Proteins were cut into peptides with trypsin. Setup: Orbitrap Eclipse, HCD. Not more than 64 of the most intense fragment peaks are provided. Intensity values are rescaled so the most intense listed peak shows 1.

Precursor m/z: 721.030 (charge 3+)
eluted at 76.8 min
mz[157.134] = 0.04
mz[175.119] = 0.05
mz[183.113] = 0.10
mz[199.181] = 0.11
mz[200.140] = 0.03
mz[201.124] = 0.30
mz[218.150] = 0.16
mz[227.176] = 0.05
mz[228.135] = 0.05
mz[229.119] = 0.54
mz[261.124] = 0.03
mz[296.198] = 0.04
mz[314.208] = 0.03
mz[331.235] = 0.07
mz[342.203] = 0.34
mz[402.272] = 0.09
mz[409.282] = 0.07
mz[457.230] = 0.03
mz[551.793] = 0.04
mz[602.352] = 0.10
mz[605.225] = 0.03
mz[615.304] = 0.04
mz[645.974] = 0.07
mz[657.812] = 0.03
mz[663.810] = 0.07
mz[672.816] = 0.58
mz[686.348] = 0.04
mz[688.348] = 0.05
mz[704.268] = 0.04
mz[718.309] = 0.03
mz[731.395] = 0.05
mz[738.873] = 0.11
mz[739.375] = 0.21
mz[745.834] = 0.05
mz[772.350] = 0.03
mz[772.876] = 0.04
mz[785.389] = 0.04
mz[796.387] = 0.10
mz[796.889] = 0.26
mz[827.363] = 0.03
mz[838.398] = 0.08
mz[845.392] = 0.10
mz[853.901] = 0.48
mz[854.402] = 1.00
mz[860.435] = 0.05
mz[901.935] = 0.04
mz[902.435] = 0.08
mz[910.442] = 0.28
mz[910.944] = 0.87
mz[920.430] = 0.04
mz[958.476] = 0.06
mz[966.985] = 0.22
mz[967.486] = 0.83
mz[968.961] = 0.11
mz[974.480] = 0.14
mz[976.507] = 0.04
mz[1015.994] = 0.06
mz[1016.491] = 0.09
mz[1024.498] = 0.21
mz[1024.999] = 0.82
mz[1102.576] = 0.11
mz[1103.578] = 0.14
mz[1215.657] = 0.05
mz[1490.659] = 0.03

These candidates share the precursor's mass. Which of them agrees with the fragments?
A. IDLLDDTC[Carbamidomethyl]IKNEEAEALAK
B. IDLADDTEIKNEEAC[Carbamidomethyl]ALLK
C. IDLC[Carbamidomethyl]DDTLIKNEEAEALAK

IDLLDDTC[Carbamidomethyl]IKNEEAEALAK (A).

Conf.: 0.99
Peak annotations: 229.119 = b2; 853.901 = y15²⁺; 342.203 = b3; 201.124 = a2; 910.442 = y16²⁺; 966.985 = y17²⁺; 1024.498 = y18²⁺; 218.150 = y2; 974.480 = y9; 1103.578 = y10 13C; 738.873 = y13²⁺; 1102.576 = y10; 796.387 = y14²⁺; 845.392 = y15-NH3²⁺; 602.352 = y6; 402.272 = y4; 1016.491 = y18-NH3²⁺ 13C; 902.435 = y16-NH3²⁺ 13C; 331.235 = y3; 958.476 = y17-NH3²⁺; 1015.994 = y18-NH3²⁺; 731.395 = y7; 860.435 = y8; 688.348 = y12²⁺; 1215.657 = y11; 901.935 = y16-NH3²⁺; 551.793 = y10²⁺; 457.230 = DLLD internal; 200.140 = y2-H2O; 314.208 = a3